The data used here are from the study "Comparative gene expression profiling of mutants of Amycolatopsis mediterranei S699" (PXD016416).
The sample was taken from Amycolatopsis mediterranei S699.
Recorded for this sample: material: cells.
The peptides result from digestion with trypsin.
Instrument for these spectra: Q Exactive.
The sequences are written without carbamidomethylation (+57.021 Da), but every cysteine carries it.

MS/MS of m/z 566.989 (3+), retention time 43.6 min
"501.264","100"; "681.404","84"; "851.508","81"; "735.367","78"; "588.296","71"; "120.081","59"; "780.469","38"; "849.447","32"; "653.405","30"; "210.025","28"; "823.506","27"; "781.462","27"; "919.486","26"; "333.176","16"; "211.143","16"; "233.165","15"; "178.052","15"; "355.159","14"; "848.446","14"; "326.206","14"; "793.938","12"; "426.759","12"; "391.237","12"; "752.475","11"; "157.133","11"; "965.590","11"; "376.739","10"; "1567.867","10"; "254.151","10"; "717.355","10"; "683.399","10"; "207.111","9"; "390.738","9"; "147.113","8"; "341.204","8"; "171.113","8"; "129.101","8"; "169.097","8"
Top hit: LGTRPGVVALFSPAGEK [almost certain]
Modified residues: none; Calculated mass: 1697.9465 Da; Intensity explained: 76%; Backbone bonds with an ion: 9 of 16; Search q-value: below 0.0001; Protein: Alanine--tRNA ligase (alaS, A0A9R0NV71); Residues: 805-821; Precursor neutral mass: 1697.945 Da
Assignments: 501.26 -> y5, 681.40 -> b7, 851.51 -> b9, 735.37 -> y7, 588.30 -> y6, 120.08 -> immonium F, 780.47 -> b8, 653.41 -> a7, 823.51 -> a9, 919.49 -> y9, 333.18 -> y3, 355.16 -> internal PAGE, 848.45 -> y8, 752.48 -> a8, 1567.87 -> y16-H2O, 254.15 -> b3-H2O, 717.36 -> y7-H2O, 390.74 -> b8^2, 147.11 -> y1, 341.20 -> b7^2, 171.11 -> b2, 129.10 -> y1-H2O, 169.10 -> internal PA